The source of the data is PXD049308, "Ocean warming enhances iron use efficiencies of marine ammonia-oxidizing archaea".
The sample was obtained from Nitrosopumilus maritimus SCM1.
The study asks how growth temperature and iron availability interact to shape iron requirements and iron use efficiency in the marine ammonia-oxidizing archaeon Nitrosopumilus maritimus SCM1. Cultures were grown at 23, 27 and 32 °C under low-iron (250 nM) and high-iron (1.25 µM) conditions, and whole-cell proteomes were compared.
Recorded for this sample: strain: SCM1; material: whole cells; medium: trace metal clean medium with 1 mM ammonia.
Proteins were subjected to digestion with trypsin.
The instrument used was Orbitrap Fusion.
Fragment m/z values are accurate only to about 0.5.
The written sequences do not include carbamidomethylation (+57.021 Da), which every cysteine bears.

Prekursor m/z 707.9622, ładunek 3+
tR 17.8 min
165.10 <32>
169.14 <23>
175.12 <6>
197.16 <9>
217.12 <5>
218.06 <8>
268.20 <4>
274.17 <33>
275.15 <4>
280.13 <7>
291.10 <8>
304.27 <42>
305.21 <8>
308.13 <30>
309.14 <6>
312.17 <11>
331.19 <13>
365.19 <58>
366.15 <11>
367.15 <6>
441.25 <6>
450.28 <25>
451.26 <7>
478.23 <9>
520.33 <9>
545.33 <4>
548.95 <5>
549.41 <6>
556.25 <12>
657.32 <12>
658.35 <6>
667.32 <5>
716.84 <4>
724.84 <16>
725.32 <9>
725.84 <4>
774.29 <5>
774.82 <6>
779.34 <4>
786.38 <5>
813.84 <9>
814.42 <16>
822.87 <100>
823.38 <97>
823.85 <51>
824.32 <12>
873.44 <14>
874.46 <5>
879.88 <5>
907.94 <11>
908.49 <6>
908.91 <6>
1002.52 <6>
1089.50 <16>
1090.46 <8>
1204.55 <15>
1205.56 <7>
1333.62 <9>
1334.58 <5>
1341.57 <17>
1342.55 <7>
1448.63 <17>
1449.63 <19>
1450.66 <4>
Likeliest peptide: FCGLPVDEDSESEHTDER
Chance of being right: 0.99
Modified residues: only the fixed ones
Calculated monoisotopic mass: 2120.8593 Da
Matched intensity: 51%
Organism: Nitrosopumilus maritimus
Order not shown by the fragments: F1-C2, T15-D16
Fragment matches:
175.12  y1
280.13  a2
304.27  y2
308.13  b2
365.19  b3
366.15  b3 13C
450.28  a4
478.23  b4
520.33  y4
545.33  y9++
657.32  y5
667.32  y11++
724.84  y12++
774.29  y13++
786.38  y6
813.84  y14-H2O++
822.87  y14++
873.44  y7
874.46  y7 13C
907.94  y16++
1002.52  y8
1089.50  y9
1090.46  y9 13C
1204.55  y10
1205.56  y10 13C
1333.62  y11
1334.58  y11 13C
1448.63  y12
1449.63  y12 13C